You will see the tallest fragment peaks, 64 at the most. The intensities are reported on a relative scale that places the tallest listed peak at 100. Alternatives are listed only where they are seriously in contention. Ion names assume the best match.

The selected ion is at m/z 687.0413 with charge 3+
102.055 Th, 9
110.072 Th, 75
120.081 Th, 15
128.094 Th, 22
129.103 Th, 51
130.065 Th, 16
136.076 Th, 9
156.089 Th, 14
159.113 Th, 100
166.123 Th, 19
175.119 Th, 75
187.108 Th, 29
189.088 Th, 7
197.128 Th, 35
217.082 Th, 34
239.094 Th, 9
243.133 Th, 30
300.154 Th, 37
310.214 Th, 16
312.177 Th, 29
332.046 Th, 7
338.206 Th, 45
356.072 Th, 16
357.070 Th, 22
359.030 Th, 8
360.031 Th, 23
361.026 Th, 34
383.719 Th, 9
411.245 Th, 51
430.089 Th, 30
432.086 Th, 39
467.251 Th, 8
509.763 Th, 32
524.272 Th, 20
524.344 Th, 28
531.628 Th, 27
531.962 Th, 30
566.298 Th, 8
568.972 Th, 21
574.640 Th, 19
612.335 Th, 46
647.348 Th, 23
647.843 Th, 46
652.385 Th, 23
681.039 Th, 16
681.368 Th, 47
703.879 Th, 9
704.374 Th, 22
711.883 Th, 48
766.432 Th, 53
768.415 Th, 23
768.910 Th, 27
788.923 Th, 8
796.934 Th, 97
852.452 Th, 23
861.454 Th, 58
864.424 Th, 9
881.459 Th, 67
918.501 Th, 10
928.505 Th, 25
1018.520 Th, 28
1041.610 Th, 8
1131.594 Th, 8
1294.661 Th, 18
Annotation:
mz,ion
796.93,y_13^2
110.07,H immonium
175.12,y_1
881.46,y_7
861.45,y_14^2
766.43,y_6
411.25,y_3
711.88,y_11^2
681.37,parent-NH3^3
647.84,y_10^2
612.34,y_15^3
338.21,b_3
300.15,internal LEG
197.13,a_2
509.76,y_8^2
243.13,internal LE
312.18,y_2
1018.52,y_8
768.91,y_12^2 iso1
928.51,b_8
768.42,y_12^2
647.35,b_11^2
852.45,y_14-H2O^2
652.39,y_5
704.37,b_12^2
524.27,b_5
574.64,y_14^3
1294.66,y_10
681.04,parent-H2O^3
310.21,a_3
383.72,y_6^2
102.06,E immonium
864.42,y_7-NH3
136.08,Y immonium
1131.59,y_9
1041.61,b_9
566.30,y_9^2
467.25,b_4
Proposed sequence: (pyro)-QILEGLKYLHDNQIVHR (very strong)
Chemical formula: C93H147N27O26
Calculated mass: 2058.1011 Da
Precursor mass error: +0.5 ppm
Matched intensity: 66%
Cleavages seen: 14 of 16
Source protein: Mitogen-activated protein kinase kinase kinase 5 (MAP3K5, Q99683)
Protein's organism: Homo sapiens
Observed mass: 2058.102 Da

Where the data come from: The sample originates from Homo sapiens. Experimental condition: tag: TAP. Enzymatic digestion was performed using trypsin. Peptides were fragmented with HCD.